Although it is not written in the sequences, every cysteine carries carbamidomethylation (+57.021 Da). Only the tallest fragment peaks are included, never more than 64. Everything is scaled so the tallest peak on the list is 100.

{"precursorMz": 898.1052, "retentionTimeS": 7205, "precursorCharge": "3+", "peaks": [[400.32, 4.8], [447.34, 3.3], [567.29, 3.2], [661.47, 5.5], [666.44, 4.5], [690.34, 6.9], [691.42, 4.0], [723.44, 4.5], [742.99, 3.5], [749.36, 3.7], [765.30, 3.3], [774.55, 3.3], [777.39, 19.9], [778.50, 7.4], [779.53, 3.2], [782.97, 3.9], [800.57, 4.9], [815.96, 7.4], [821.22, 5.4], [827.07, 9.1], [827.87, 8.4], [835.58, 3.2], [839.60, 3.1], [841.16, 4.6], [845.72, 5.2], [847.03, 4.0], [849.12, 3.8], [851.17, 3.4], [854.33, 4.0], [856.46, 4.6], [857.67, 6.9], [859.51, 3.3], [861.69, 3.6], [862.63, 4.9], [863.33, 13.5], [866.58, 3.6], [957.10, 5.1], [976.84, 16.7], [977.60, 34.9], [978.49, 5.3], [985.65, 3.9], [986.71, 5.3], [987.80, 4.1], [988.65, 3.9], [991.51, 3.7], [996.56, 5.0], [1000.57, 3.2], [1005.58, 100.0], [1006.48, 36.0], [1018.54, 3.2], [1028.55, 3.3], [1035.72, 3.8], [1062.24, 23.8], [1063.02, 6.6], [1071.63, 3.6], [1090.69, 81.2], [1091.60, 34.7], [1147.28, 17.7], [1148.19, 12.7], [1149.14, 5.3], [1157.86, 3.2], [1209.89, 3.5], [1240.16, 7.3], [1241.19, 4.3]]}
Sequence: VNWLGLGPQENYPDRLTAACFDR (confidence 90%)
Modifications: only the fixed ones | Calculated mass: 2691.2864 Da | Precursor mass error: +2.7 ppm | Share of listed intensity explained: 43% | Bonds covered: 8 of 22 | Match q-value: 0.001 | Protein: Beta-galactosidase (lacZ, P00722) | Residues: 896-918 | Neutral mass: 2691.294 Da
Marked peaks:
- 661.47: y11++
- 742.99: y12++
- 976.84: y16++
- 1005.58: y17++
- 1062.24: y18++
- 1090.69: y19++
- 1147.28: y20++
- 1240.16: y21++
- 827.07: y21+++
- 400.32: b3

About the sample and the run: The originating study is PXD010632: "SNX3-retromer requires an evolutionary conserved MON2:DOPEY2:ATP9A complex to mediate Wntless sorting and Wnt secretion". The sample analysed here came from Homo sapiens. Sample conditions: strain: RPE-1; material: cell lysate; extract: GFP nanotrap immunoprecipitation; silac channels: GFP (light), GFP-SNX3 (medium), GFP-SNX12 (heavy). Protease used: trypsin. Instrument used: LTQ Orbitrap Velos. Fragmentation used: CID. Fragment tolerance: 0.5 m/z.